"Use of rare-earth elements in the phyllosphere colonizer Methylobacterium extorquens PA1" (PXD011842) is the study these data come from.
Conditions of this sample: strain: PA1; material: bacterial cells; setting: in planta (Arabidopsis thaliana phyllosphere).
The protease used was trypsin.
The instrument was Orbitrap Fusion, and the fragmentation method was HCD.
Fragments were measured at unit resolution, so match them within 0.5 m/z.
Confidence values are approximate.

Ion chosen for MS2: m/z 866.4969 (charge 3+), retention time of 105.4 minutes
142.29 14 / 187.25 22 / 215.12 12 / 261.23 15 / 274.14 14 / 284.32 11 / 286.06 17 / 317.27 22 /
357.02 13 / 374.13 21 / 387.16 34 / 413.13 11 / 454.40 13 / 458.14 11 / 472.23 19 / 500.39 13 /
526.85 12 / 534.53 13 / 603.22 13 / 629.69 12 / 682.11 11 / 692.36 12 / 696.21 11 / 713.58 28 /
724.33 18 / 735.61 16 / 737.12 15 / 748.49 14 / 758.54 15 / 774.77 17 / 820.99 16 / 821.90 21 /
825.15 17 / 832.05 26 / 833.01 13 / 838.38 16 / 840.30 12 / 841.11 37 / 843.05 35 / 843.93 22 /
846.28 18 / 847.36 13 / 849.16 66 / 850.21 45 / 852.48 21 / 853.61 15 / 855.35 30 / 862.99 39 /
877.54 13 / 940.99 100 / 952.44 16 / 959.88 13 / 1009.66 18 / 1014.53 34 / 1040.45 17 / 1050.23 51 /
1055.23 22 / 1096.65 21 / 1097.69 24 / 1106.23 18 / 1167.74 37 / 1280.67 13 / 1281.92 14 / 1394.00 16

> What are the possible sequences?
LTDGLAFPYLLLLASGGHTQLVAVK
Confidence in the match: 0.99

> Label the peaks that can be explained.
y3 +AVK = 317.27, y7 = 758.54, y10 +GGH = 1009.66, y11 +S = 1096.65, y12 +A = 1167.74, y13 +L = 1280.67, y14 +L = 1394.00, y18 2+ = 940.99, y19 2+ +F = 1014.53, y21 2+ +LA = 1106.23, b2 +LT = 215.12, b4 +DG = 387.16, b5 +L = 500.39, y8-H2O = 877.54, b17-H2O 2+ = 843.05, a2 = 187.25

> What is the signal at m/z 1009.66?
m/z 1009.66 is identified as y10, representing the last 10 residues (GGHTQLVAVK), charge 1+.

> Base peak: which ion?
The m/z 940.99 peak is y18 2+, meaning the last 18 residues (PYLLLLASGGHTQLVAVK), charge 2+.